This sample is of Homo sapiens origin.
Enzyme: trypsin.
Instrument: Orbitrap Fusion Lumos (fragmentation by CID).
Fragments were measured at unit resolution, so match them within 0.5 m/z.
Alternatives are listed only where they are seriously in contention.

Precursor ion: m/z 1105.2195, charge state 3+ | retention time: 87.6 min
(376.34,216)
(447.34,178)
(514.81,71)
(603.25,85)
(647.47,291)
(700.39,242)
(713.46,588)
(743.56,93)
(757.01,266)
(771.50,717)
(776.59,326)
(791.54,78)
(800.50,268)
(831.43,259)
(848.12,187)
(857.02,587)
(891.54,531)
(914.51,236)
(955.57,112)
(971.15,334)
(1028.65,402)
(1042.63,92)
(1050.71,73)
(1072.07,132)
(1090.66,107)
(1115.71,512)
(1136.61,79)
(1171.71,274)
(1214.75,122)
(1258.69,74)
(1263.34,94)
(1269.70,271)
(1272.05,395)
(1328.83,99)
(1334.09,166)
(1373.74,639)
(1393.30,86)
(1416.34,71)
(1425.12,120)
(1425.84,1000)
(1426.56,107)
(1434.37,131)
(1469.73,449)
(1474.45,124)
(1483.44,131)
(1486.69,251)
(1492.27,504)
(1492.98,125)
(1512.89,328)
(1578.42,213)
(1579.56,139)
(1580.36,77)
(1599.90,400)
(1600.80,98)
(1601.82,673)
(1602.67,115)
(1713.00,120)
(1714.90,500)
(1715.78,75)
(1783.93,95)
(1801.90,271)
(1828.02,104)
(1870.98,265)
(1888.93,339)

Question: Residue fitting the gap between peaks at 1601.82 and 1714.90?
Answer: Taking the difference yields 113.08, in agreement with leucine or isoleucine (L/I), residue mass 113.08.

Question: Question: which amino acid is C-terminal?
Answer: Lysine (K).

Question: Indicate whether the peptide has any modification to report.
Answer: Yes, as follows: a TMT 6/10/11-plex tag on the N-terminus and a TMT 6/10/11-plex tag on K28.

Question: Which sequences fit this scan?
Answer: {"(+229.16)-TPTGNAPSSESDIDISSPNVSHDESIAK(+229.16)": "almost certain, 99%"}

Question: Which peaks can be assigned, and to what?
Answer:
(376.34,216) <y1+>
(447.34,178) <y2+>
(514.81,71) <y7++>
(603.25,85) <unknown>
(647.47,291) <y4+>
(700.39,242) <b5+>
(713.46,588) <y11++>
(743.56,93) <unknown>
(757.01,266) <y12++>
(771.50,717) <b6+>
(776.59,326) <y5+>
(791.54,78) <y13-H2O++>
(800.50,268) <y13++>
(831.43,259) <unknown>
(848.12,187) <y14-H2O++>
(857.02,587) <y14++>
(891.54,531) <y6+>
(914.51,236) <y15++>
(955.57,112) <b8+>
(971.15,334) <y16++>
(1028.65,402) <y7+>
(1042.63,92) <b9+>
(1050.71,73) <b19++>
(1072.07,132) <y18++>
(1090.66,107) <unknown>
(1115.71,512) <y8+>
(1136.61,79) <y19++>
(1171.71,274) <b10+>
(1214.75,122) <y9+>
(1258.69,74) <b11+>
(1263.34,94) <y22-H2O++>
(1269.70,271) <b23++>
(1272.05,395) <y22++>
(1328.83,99) <y10+>
(1334.09,166) <b24++>
(1373.74,639) <b12+>
(1393.30,86) <y25++>
(1416.34,71) <unknown>
(1425.12,120) <unknown>
(1425.84,1000) <y11+>
(1426.56,107) <unknown>
(1434.37,131) <b26++>
(1469.73,449) <b27++>
(1474.45,124) <unknown>
(1483.44,131) <y27-H2O++>
(1486.69,251) <b13+>
(1492.27,504) <y27++>
(1492.98,125) <unknown>
(1512.89,328) <y12+>
(1578.42,213) <unknown>
(1579.56,139) <unknown>
(1580.36,77) <unknown>
(1599.90,400) <y13+>
(1600.80,98) <y13+ iso1>
(1601.82,673) <b14+>
(1602.67,115) <b14+ iso1>
(1713.00,120) <y14+>
(1714.90,500) <b15+>
(1715.78,75) <b15+ iso1>
(1783.93,95) <b16-H2O+>
(1801.90,271) <b16+>
(1828.02,104) <y15+>
(1870.98,265) <b17-H2O+>
(1888.93,339) <b17+>

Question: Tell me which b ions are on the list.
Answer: b5, b6, b8, b9, b10, b11, b12, b13, b14, b15, b16, b17, b19, b23, b24, b26 and b27.

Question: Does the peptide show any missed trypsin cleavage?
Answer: There are none.